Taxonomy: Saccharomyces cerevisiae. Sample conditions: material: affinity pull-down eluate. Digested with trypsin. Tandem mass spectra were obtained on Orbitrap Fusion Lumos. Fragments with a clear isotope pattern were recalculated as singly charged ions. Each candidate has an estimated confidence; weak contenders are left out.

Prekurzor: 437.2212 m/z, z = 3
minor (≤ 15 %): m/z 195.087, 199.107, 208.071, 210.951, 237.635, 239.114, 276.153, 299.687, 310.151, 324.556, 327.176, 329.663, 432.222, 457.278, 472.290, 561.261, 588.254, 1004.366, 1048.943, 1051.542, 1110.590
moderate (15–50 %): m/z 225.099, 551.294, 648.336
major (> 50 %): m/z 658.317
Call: THAQITPEQER
Estimated confidence: 0.99
PTMs: none
Molecular formula: C54H88N18O20
Theoretical neutral mass: 1308.6422 Da
Mass error: -0.3 ppm
Explained intensity: 57%
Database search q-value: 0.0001
Neutral mass: 1308.642 Da
Order taken from the database: T1-H2, Q4-I5, Q9-R11
Interpreted peaks:
432.222 y3
561.261 y4
658.317 y5
329.663 y5 2+
239.114 b2
310.151 b3
551.294 b5
276.153 b5 2+
199.107 int TP